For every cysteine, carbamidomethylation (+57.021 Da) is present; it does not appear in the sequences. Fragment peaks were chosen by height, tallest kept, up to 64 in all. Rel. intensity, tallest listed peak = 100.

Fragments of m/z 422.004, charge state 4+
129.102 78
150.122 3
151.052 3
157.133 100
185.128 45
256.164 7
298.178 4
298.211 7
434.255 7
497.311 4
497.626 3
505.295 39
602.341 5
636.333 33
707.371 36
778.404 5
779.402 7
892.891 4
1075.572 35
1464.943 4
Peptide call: LALAIKPSLAAMAMRK (0.99)
Monoisotopic mass: 1683.9892 Da | Explained intensity: 93% | Bonds covered: 9 of 15 | Measured neutral mass: 1683.987 Da | Residues whose order the peaks leave open: L1-A2, A4-I5, P7-L9, M14-K16
Ions assigned:
a2	157.133
y1-H2O	129.102
b2	185.128
y4	505.295
y6	707.371
y10	1075.572
y5	636.333
y3	434.255
b3	298.211
internal-ALA	256.164
y7	778.404
y11(2+)	602.341
internal-PSL	298.178

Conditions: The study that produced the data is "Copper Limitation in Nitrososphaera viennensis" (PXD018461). Organism(s): Nitrososphaera viennensis EN76. The peptides result from digestion with trypsin. Acquisition instrument: Q Exactive Plus. Fragment peaks have been charge-reduced to 1+ wherever their charge could be determined.